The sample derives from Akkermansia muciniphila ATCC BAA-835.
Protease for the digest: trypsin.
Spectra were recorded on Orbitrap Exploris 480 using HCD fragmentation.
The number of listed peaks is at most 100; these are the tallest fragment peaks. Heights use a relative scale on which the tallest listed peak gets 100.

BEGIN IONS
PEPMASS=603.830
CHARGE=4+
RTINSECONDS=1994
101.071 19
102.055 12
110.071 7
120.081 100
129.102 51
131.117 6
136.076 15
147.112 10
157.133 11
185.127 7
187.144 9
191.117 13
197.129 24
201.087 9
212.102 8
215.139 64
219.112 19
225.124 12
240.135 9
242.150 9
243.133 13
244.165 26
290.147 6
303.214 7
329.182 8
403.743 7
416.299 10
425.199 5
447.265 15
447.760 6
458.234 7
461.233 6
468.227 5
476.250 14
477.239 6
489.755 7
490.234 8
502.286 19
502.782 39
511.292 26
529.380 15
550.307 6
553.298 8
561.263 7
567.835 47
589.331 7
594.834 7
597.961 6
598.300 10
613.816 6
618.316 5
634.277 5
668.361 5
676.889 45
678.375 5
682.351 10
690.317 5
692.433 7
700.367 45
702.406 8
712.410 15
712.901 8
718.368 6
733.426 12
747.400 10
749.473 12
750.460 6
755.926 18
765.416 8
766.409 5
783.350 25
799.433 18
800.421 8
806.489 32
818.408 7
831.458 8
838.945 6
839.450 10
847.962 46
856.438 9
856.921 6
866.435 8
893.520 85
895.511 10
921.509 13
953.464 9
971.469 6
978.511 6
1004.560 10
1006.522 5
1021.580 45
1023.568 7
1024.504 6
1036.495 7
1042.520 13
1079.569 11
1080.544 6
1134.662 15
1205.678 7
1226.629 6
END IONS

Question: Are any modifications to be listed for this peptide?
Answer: No modification to report.

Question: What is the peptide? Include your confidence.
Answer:
- ELAEKFPSSAFALQSGGYLLRK | 99%

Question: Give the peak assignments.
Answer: y1 (147.112); y2 (303.214); y3 (416.299); y4 (529.380); y5 (692.433); y6 (749.473); y7 (806.489); y7^2 (403.743); y8 (893.520); y8^2 (447.265); y9 (1021.580); y9^2 (511.292); y10 (1134.662); y10^2 (567.835); y11 (1205.678); y12^2 (676.889); y13^2 (712.410); y14^2 (755.926); y15^2 (799.433); y16^2 (847.962); y17^2 (921.509); b2 (243.133); b6 (718.368); y1-18 (129.102); y9-17 (1004.560); y9-18^2 (502.286); y9-17^2 (502.782); y11-17^2 (594.834); y12-17^2 (668.361); y14-17^2 (747.400); y16-18^2 (838.945); y16-17^2 (839.450); b2-18 (225.124); b4-18 (425.199); b5-18 (553.298); b6-18 (700.367); b9-18 (971.469); b10-18 (1042.520); a1 (102.055); a2 (215.139); int(LA-28) (157.133); int(LA) (185.127); int(AF-28) (191.117); int(AE) (201.087); int(AF) (219.112); int(LQ) (242.150); int(AFA) (290.147); int(AEK) (329.182); int(AEKF) (476.250); int(PSSAFA) (561.263); immonium Q (101.071); immonium F (120.081); immonium Y (136.076)